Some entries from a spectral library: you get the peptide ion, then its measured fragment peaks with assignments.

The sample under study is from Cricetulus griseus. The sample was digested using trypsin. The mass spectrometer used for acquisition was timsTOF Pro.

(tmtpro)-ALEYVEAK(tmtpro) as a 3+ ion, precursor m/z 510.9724
* 120.052|3
* 125.086|1
* 136.077|100 = Imm-Y
* 157.130|2
* 201.125|2
* 203.102|2
* 213.102|3
* 219.128|3
* 235.126|5
* 237.092|22
* 253.244|78
* 255.252|83
* 257.256|92
* 261.270|85
* 265.120|2
* 265.284|82
* 305.215|6 = intact tag
* 309.163|3
* 311.205|2
* 331.193|2
* 345.289|3
* 347.229|1
* 348.258|3 = a1+
* 351.330|2
* 376.254|16 = b1+
* 388.213|2
* 420.243|1
* 434.255|4
* 451.318|13 = y1+
* 461.337|6 = a2+
* 477.264|1
* 489.334|14 = b2+
* 521.293|4
* 522.360|11 = y2+
* 532.344|2
* 549.282|4
* 563.301|3
* 578.310|1
* 590.383|7 = a3+
* 607.308|1
* 617.379|1
* 618.376|51 = b3+
* 633.387|2 = y3-H2O+
* 648.392|2
* 651.402|7 = y3+
* 689.428|2
* 712.342|7
* 719.398|1
* 747.418|1
* 751.461|1
* 753.449|5 = a4+
* 781.442|10 = b4+
Probability: 99%

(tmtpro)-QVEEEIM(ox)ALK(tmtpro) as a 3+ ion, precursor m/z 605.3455
* 102.055|12 = Imm-E
* 115.067|5
* 136.078|11
* 155.093|4
* 158.094|3
* 160.071|3
* 166.071|3
* 169.134|3
* 173.147|5
* 179.171|3
* 180.103|7
* 183.113|3
* 237.127|6
* 239.150|9
* 253.240|95
* 257.256|100
* 259.263|92
* 263.274|99
* 267.292|90
* 287.191|6
* 311.213|6
* 313.253|3
* 333.166|4
* 363.247|4
* 371.152|3
* 404.255|3
* 419.200|2
* 433.272|24 = b1+
* 451.321|26 = y1+
* 457.232|3
* 475.301|3
* 491.281|3
* 504.347|4 = a2+
* 521.291|3
* 531.279|3
* 532.341|15 = b2+
* 547.355|3
* 562.358|2
* 564.404|23 = y2+
* 579.818|6
* 584.035|3
* 602.312|2
* 634.379|5
* 635.443|24 = y3+
* 640.319|3
* 645.425|6
* 647.402|2
* 661.379|31 = b3+
* 677.378|3
* 691.442|4
* 693.782|3
* 718.476|11 = y4-CH4SO+
* 762.430|6 = a4+
* 782.482|7 = y4+
* 790.425|45 = b4+
* 859.415|2
* 873.456|3
* 891.474|16 = a5+
* 901.459|6 = b5-H2O+
* 918.464|3
* 919.471|53 = b5+
* 986.553|6
* 1032.549|5 = b6+
* 1208.578|2
Probability: 99%